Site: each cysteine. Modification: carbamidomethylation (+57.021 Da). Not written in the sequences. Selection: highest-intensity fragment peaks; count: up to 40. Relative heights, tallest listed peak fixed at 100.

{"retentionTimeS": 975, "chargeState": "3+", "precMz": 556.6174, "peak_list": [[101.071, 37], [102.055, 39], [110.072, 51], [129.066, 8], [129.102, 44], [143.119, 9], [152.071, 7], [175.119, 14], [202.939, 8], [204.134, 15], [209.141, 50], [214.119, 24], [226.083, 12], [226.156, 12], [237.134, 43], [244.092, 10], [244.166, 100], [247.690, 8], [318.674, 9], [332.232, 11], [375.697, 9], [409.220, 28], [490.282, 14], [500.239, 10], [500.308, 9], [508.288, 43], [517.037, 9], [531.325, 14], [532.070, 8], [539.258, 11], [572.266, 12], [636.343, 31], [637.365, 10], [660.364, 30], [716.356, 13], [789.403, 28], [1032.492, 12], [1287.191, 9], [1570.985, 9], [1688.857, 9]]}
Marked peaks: 110.072 is H immonium | 209.141 is a2 | 129.102 is y1-H2O | 508.288 is b5 | 237.134 is b2 | 102.055 is E immonium | 101.071 is Q immonium | 636.343 is b6 | 660.364 is y6 | 409.220 is b4 | 789.403 is y7 | 204.134 is y2 | 490.282 is b5-H2O | 531.325 is y5 | 716.356 is y13 2+ | 1032.492 is y9 | 572.266 is y10-NH3 2+ | 226.083 is internal NE-H2O | 332.232 is y3 | 244.092 is internal NE | 318.674 is b6 2+ | 375.697 is b7 2+
Best hit: HVATVQNEEEAQKGK - 99%
Mods: none; Explained intensity: 67%; Source protein: Uncharacterized protein C1orf21 (C1orf21, Q9H246); Residues: 8-22; Protein's organism: Homo sapiens; Observed mass: 1666.830 Da

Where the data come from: Source species: Homo sapiens. Sample details: strain: HEK293T; medium: DMEM with 10% fetal calf serum and 2 mM glutamine; method: Q Exactive, HCD, label-free. The peptides come from proteins digested with trypsin. The spectra were recorded with HCD fragmentation.